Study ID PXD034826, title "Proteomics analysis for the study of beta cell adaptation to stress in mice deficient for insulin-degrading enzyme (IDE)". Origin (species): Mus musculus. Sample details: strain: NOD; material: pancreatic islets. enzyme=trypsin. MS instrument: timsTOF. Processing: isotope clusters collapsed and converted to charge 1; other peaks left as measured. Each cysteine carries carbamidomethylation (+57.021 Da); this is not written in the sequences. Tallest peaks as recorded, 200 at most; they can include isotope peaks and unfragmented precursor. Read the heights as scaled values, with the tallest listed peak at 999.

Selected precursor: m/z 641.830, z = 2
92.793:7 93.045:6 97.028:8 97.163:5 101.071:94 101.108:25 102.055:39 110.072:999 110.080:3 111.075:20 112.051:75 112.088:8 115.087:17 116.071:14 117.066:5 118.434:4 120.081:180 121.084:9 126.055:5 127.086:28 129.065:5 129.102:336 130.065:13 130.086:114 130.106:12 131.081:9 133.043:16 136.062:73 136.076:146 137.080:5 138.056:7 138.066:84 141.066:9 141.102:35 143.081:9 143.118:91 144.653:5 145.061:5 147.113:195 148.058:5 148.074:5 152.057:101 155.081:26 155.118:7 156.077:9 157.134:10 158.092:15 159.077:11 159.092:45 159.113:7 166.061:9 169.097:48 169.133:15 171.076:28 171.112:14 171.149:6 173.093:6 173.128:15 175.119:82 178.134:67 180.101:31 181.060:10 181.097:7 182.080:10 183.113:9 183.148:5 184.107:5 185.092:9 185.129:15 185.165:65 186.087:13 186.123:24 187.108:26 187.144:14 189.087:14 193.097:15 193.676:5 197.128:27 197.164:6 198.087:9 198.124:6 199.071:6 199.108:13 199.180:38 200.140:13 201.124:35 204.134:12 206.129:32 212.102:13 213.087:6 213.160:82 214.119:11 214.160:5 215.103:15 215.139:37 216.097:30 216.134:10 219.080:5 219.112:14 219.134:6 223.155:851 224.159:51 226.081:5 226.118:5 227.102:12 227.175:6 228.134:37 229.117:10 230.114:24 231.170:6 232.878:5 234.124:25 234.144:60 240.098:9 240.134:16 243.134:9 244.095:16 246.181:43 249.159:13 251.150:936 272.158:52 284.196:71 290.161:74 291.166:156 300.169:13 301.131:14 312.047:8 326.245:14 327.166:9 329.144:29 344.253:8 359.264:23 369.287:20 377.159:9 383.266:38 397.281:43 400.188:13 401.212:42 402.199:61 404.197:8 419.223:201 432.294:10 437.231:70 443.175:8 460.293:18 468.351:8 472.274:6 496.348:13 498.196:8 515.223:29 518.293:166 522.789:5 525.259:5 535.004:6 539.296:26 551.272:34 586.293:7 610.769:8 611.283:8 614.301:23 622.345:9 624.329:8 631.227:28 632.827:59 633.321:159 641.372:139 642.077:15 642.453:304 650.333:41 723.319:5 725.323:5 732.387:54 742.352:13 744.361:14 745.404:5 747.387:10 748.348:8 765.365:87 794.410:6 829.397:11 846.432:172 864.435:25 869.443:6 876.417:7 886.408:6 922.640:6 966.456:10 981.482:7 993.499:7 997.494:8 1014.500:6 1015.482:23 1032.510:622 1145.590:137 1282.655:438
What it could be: {"HLWNVDVQGSK": 0.99}
Mods: none
Molecular formula: C57H87N17O17
Theoretical neutral mass: 1281.6466 Da
Share of listed intensity explained: 66%
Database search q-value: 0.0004
From protein: Argininosuccinate lyase (Asl, Q91YI0)
Residues: 33-43
Organism: Mus musculus
Peak annotations: 101.07 [imm. Q]; 101.11 [imm. K]; 110.07 [imm. H]; 111.08 [imm. H iso1]; 117.07 [int GS-CO]; 129.10 [y1-H2O]; 130.09 [y1-NH3]; 130.11 [y1-H2O iso1]; 145.06 [int GS]; 147.11 [y1]; 158.09 [int QG-CO]; 159.09 [imm. W]; 186.09 [int QG]; 186.12 [int NV-CO]; 187.11 [int VD-CO]; 200.14 [int VQ-CO]; 214.12 [int NV]; 215.10 [int VD]; 216.13 [y2-H2O]; 223.16 [a2]; 224.16 [a2 iso1]; 228.13 [int VQ]; 234.14 [y2]; 251.15 [b2]; 291.17 [y3]; 300.17 [int LW]; 301.13 [int WN]; 329.14 [int NVD]; 401.21 [y4-H2O]; 402.20 [y4-NH3]; 419.22 [y4]; 437.23 [b3]; 515.22 [int WNVD]; 518.29 [y5]; 525.26 [b9^2]; 551.27 [b4]; 622.35 [a5]; 632.83 [parent-H2O^2]; 633.32 [y6]; 650.33 [b5]; 732.39 [y7]; 748.35 [b6-NH3]; 765.37 [b6]; 829.40 [y8-NH3]; 846.43 [y8]; 864.44 [b7]; 1014.50 [y9-H2O]; 1015.48 [y9-NH3]; 1032.51 [y9]; 1145.59 [y10]; 1282.66 [parent]